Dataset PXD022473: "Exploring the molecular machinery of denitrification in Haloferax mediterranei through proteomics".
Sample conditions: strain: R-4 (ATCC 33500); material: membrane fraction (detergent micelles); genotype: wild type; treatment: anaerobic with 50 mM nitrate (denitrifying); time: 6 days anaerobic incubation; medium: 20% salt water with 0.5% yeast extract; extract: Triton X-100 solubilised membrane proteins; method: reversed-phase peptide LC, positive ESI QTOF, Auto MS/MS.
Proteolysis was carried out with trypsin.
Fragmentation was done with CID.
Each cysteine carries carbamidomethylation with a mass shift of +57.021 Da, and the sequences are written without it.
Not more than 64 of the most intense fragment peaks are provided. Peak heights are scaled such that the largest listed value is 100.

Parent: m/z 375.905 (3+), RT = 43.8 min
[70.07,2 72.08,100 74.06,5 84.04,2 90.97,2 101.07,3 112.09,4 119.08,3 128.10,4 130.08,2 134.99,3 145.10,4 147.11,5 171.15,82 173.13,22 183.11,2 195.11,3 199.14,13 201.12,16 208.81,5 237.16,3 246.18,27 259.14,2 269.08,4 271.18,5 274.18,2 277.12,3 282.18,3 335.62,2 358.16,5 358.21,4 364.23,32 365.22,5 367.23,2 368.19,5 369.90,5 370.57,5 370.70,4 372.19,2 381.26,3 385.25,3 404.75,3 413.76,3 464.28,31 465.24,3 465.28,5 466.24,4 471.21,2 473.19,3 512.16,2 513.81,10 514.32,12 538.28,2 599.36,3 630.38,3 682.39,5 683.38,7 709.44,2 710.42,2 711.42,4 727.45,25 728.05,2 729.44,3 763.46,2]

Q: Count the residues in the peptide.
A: Residues: 10.

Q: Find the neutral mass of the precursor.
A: By the relation M = (m/z − 1.00728) × 3, M is 1124.693 Da.

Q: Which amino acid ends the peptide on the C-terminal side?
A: K = lysine.

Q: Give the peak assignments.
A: 147.11 [y1 +K], 74.06 [y1²⁺], 246.18 [y2 +V], 630.38 [y5 +LRD], 727.45 [y6 +P], 364.23 [y6²⁺], 413.76 [y7²⁺ +V], 464.28 [y8²⁺ +T], 513.81 [y9²⁺ +V], 199.14 [b2 +VV], 709.44 [y6-H2O], 710.42 [y6-NH3], 404.75 [y7-H2O²⁺], 282.18 [b3-H2O], 381.26 [b4-H2O], 171.15 [a2], 369.90 [p-H2O³⁺], 173.13 [VT-CO internal], 183.11 [VT-H2O internal], 201.12 [VT internal], 70.07 [imm. P], 72.08 [imm. V], 112.09 [imm. R-NH3]

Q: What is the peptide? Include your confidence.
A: VVTVPLRDVK, 99%

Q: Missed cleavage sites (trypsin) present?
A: Missed cleavage count: 1; located after R7.

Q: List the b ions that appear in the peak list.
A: b2.

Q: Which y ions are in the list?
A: y1, y2, y5, y6, y7, y8 and y9.